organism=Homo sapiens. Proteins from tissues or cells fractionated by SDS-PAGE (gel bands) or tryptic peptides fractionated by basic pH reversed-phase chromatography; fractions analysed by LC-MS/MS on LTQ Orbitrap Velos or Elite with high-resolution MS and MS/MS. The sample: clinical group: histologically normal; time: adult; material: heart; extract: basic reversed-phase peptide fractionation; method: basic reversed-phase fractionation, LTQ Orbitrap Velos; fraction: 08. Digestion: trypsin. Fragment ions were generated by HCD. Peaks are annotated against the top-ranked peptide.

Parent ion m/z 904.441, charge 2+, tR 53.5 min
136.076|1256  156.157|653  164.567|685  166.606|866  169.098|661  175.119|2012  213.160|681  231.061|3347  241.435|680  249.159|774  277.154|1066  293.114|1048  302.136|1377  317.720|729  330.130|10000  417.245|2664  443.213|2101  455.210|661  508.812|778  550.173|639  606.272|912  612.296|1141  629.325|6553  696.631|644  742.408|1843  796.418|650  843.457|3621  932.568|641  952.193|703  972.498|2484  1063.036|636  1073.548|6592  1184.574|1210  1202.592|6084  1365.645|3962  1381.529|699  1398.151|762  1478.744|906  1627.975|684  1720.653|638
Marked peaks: 175.119 [y1+ +R], 417.245 [y3+ +LE], 629.325 [y5+ +PN[+0.9840]], 742.408 [y6+ +L], 843.457 [y7+ +T], 972.498 [y8+ +E], 1073.548 [y9+ +T], 1202.592 [y10+ +E], 1365.645 [y11+ +Y], 1478.744 [y12+ +L], 231.061 [b2+ +DD], 330.130 [b3+ +V], 443.213 [b4+ +L], 606.272 [b5+ +Y], 612.296 [y5-NH3+], 1184.574 [y10-H2O+], 302.136 [a3+], 213.160 [int VL], 249.159 [int LY-CO], 277.154 [int LY], 293.114 [int YE], 136.076 [Y immonium]
Top candidate: DDVLYETETLPN[+0.9840]LER (confidence 99%)
Formula: C78H122N18O31
Matched intensity: 83%
Taxon: Homo sapiens
Order not shown by the fragments: P11-N12, L13-E14